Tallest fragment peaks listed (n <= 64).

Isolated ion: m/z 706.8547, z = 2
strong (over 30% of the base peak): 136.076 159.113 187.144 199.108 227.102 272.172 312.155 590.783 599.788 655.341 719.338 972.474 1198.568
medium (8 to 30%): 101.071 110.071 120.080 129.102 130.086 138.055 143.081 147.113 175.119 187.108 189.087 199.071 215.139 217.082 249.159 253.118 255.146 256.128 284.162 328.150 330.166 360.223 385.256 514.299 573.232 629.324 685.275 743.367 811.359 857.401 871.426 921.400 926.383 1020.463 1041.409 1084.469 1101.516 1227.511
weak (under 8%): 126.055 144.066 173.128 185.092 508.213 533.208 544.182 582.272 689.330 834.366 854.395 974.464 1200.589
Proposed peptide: TIPETQNDELPR [99%]
Modified residues: none
Error: +0.4 ppm
Protein: Large subunit GTPase 1 homolog (Ns3, Q9W590)
Location: 293-304
Species: Drosophila melanogaster
Precursor neutral mass: 1411.695 Da
Order taken from the database: T1-I2
Assignments:
101.071,imm Q
175.119,y1
187.144,a2
199.108,internal-PE-CO
215.139,b2
227.102,internal-PE
255.146,y2-NH3
272.172,y2
328.150,internal-PET
385.256,y3
514.299,y4
590.783,y10-H2O²⁺
599.788,y10²⁺
629.324,y5
685.275,internal-PETQND
743.367,y6
854.395,y7-NH3
871.426,y7
972.474,y8
1101.516,y9
1198.568,y10

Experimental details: Species: Drosophila melanogaster. The protease here was trypsin. Spectra from Q Exactive, fragmentation method HCD.